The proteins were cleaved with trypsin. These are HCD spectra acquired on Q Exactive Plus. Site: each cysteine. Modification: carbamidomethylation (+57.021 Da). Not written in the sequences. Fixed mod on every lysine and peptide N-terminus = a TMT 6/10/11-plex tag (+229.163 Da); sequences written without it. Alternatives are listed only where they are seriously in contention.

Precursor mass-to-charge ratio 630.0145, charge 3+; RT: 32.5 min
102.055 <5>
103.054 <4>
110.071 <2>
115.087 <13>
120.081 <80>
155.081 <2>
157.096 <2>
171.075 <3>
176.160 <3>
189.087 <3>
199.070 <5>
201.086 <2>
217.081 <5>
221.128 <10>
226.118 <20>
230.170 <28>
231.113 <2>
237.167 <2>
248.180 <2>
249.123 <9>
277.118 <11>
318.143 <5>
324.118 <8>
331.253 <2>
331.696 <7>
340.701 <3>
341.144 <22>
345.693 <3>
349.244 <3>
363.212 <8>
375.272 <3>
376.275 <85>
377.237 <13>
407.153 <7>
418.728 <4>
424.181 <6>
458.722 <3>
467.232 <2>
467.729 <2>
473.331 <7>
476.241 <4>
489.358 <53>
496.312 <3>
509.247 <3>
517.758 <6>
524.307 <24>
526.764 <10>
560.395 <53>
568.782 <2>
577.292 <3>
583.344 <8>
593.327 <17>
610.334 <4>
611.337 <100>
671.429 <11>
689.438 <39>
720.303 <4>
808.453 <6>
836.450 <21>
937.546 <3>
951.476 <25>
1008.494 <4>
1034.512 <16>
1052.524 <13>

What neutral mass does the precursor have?
With 1.00728 as the proton mass, (m/z − 1.00728) × 3 = 1887.022 Da.

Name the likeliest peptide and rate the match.
FFSPQDTFEALK - 99%

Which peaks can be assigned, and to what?
- 376.275: y(1)
- 489.358: y(2)
- 560.395: y(3)
- 689.438: y(4)
- 937.546: y(6)
- 377.237: b(1)
- 524.307: b(2)
- 611.337: b(3)
- 836.450: b(5)
- 951.476: b(6)
- 1052.524: b(7)
- 671.429: y(4)-H2O
- 593.327: b(3)-H2O
- 1034.512: b(7)-H2O
- 349.244: a(1)
- 496.312: a(2)
- 583.344: a(3)
- 808.453: a(5)
- 189.087: DT-CO internal
- 199.070: DT-H2O internal
- 201.086: EA internal
- 217.081: DT internal
- 221.128: TF-CO internal
- 226.118: PQ internal
- 231.113: TF-H2O internal
- 249.123: TF internal
- 277.118: FE internal
- 341.144: PQD internal
- 102.055: imm E
- 120.081: imm F
- 230.170: cleaved tag

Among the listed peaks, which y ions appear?
y1, y2, y3, y4 and y6.

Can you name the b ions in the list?
b1, b2, b3, b5, b6 and b7.

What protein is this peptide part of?
SWAN ribonucleoprotein (Q6XD56), residues 350 to 361; it is shared, with other genes numbering 1.